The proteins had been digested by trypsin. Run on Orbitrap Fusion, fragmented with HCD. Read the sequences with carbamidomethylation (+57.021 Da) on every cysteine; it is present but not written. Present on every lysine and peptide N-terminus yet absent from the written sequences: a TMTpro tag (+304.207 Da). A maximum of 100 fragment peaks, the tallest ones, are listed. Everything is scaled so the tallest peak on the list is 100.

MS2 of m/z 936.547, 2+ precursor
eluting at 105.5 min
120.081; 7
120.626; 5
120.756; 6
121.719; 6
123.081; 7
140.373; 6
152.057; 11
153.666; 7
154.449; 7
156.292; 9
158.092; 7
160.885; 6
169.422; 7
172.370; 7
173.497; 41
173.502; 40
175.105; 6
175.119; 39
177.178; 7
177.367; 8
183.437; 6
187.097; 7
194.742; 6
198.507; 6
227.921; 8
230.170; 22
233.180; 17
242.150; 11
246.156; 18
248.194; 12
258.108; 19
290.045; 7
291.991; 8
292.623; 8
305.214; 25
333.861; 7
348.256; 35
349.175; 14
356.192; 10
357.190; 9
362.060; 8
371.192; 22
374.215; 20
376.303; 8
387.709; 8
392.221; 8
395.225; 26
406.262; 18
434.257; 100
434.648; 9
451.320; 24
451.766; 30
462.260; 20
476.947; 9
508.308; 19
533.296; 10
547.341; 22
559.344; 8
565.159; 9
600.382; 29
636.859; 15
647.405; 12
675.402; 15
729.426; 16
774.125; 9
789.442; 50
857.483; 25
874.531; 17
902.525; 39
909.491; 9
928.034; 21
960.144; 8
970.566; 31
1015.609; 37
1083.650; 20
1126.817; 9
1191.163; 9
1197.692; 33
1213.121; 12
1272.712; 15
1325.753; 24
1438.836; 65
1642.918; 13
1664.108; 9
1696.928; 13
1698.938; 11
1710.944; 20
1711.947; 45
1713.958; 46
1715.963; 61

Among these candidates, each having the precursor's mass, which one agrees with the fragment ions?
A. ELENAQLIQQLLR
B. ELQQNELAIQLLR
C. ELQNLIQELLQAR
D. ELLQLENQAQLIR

Option C: ELQNLIQELLQAR. Matches among the b and y ions: 5 for A, 7 for B, 18 for C and 7 for D.

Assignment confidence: 0.99
Annotated peaks: {"158.092": "y1-NH3", "175.119": "y1", "242.150": "internal LQ", "246.156": "y2", "258.108": "internal QE", "305.214": "whole tag", "356.192": "internal LQN", "357.190": "y3-NH3", "371.192": "internal IQE", "374.215": "y3", "406.262": "a1", "434.257": "b1", "547.341": "b2", "600.382": "y5", "647.405": "a3", "675.402": "b3", "729.426": "y6", "789.442": "b4", "857.483": "y7", "874.531": "a5", "902.525": "b5", "928.034": "precursor-NH3 2+", "970.566": "y8", "1015.609": "b6", "1083.650": "y9", "1197.692": "y10", "1272.712": "b8", "1325.753": "y11", "1438.836": "y12"}